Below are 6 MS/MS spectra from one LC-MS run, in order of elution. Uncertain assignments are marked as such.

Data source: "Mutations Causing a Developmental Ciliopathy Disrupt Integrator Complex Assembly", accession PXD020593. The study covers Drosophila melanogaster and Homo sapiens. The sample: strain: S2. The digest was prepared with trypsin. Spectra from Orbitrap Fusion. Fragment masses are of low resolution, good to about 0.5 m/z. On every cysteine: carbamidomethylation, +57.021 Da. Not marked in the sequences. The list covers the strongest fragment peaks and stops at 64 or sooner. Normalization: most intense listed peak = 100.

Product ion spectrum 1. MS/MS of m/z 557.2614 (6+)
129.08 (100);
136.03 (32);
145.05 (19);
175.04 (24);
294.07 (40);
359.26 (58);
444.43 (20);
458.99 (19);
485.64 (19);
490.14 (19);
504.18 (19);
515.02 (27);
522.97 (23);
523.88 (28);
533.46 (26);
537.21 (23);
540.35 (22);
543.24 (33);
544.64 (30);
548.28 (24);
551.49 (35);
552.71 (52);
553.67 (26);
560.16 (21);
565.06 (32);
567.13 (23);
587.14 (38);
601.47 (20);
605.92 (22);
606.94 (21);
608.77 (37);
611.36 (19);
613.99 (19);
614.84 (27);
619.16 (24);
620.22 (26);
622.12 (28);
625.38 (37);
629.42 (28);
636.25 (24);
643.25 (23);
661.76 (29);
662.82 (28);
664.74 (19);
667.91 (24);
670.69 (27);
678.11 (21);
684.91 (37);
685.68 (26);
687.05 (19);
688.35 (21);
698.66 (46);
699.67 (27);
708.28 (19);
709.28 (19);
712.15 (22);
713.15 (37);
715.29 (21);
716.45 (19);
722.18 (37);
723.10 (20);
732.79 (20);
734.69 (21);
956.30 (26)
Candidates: no confident match

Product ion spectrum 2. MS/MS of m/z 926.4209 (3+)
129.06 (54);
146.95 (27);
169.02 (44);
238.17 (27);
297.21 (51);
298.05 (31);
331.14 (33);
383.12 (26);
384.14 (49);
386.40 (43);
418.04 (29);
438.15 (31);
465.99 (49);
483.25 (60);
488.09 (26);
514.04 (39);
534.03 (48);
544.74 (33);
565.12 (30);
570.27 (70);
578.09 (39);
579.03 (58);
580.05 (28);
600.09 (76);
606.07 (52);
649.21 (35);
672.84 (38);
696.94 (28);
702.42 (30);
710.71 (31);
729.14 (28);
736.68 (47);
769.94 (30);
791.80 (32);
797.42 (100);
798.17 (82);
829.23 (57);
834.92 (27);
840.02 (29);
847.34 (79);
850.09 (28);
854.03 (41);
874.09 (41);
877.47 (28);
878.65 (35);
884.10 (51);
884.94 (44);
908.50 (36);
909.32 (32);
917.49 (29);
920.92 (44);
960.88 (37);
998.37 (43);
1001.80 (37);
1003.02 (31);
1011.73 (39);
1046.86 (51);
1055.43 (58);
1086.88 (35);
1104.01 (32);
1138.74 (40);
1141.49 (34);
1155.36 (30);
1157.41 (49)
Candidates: unidentified

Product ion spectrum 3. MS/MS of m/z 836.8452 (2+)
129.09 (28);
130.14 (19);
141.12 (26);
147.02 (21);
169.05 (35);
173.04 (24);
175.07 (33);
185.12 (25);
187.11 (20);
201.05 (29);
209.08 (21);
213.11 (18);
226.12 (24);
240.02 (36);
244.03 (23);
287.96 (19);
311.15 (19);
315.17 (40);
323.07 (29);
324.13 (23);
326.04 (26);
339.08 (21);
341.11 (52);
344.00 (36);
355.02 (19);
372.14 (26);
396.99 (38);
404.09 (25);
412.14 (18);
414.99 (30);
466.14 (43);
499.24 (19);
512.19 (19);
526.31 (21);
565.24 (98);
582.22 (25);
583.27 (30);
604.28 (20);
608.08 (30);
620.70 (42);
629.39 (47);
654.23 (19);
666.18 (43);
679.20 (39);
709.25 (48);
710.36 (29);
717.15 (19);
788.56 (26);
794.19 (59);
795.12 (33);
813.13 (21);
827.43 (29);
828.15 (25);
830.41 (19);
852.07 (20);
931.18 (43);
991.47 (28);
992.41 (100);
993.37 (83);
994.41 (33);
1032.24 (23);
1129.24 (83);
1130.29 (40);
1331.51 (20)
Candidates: unknown

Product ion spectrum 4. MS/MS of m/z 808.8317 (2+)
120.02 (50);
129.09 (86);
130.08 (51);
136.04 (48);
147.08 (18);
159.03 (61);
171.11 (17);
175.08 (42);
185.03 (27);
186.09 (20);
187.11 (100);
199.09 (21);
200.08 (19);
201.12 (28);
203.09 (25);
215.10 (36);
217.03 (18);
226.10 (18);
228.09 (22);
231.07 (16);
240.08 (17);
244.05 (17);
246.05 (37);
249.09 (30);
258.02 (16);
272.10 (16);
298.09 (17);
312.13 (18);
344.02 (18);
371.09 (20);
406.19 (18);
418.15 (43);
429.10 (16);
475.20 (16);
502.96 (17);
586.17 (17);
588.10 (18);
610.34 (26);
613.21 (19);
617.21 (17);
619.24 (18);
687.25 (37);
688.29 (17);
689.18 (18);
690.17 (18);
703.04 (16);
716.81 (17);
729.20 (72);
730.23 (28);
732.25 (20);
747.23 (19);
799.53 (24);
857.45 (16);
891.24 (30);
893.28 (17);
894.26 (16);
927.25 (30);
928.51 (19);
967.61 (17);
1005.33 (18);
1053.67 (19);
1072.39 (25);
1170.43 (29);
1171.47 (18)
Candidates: unknown

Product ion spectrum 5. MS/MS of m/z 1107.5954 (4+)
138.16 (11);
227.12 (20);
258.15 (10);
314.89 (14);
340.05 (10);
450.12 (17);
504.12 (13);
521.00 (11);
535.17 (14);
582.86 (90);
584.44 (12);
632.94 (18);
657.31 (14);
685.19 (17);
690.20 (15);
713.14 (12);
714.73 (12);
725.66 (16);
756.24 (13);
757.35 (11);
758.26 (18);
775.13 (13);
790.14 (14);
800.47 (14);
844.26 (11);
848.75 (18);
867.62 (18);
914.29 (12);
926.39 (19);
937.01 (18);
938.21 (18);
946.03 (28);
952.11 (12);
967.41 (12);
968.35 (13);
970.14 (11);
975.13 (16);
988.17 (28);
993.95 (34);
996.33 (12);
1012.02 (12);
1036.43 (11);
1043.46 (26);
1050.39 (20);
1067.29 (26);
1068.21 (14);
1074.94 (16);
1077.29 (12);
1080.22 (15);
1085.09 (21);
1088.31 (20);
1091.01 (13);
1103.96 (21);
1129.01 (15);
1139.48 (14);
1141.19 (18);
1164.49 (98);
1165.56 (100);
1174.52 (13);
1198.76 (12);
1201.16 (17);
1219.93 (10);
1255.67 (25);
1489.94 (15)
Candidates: no peptide assigned

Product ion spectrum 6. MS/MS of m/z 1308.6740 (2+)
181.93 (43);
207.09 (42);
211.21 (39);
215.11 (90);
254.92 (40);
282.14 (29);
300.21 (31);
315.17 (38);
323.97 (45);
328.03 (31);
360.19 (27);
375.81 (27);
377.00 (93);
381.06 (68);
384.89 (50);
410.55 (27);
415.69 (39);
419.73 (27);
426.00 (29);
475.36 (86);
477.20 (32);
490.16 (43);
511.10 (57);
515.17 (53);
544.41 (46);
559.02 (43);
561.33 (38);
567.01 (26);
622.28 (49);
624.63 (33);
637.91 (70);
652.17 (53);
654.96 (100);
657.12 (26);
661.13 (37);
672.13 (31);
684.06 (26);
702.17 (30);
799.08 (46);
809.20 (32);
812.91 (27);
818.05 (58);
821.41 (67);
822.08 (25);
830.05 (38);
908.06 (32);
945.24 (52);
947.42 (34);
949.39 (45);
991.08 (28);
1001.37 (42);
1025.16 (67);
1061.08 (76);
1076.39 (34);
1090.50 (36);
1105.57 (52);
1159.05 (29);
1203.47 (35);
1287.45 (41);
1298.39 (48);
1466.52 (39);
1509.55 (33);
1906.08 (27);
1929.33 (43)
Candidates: unidentified